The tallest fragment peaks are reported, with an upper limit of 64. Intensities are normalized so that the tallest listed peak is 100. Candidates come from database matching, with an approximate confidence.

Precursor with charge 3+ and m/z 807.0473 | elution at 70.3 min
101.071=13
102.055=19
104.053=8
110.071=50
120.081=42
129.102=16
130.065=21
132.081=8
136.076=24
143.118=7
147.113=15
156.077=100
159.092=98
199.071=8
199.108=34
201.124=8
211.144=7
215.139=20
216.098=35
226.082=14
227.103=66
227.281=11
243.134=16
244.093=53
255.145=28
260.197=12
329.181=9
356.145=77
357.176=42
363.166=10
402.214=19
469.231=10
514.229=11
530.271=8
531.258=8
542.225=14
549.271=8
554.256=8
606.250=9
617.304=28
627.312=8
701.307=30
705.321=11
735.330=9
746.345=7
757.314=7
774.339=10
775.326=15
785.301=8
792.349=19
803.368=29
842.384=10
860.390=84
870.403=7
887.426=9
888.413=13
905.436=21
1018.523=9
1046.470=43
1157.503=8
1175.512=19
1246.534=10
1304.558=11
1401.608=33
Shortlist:
#1 NELSQYGILPEEWGGESQFVH	firm
Elemental formula: C109H155N27O36
Calculated mass: 2418.1128 Da
Bond coverage: 17 of 20
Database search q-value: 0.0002
Residues the ladder does not order: N1-E2, S4-Y6
Peaks accounted for: imm. Q at 101.07, imm. E at 102.06, imm. H at 110.07, imm. F at 120.08, imm. Y at 136.08, y1 at 156.08, imm. W at 159.09, int(PE-CO) at 199.11, int(LS) at 201.12, int(LP) at 211.14, int(EL-CO) at 215.14, a2 at 216.10, b2-H2O at 226.08, int(PE) at 227.10, int(EL) at 243.13, b2 at 244.09, y2 at 255.15, a3 at 329.18, int(PEE) at 356.15, b3 at 357.18, int(SQF) at 363.17, y3 at 402.21, int(LPEE) at 469.23, y4 at 530.27, int(PEEW) at 542.23, b5-H2O at 554.26, y5 at 617.30, y12 2+ at 701.31, b6 at 735.33, y6 at 746.35, b7-H2O at 774.34, b7-NH3 at 775.33, b7 at 792.35, y7 at 803.37, y8-H2O at 842.38, y8 at 860.39, b8-H2O at 887.43, b8-NH3 at 888.41, b8 at 905.44, b9 at 1018.52, y9 at 1046.47, y10-H2O at 1157.50, y10 at 1175.51, y11 at 1304.56, y12 at 1401.61

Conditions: Protein digestion was performed with trypsin. Fragmentation: HCD.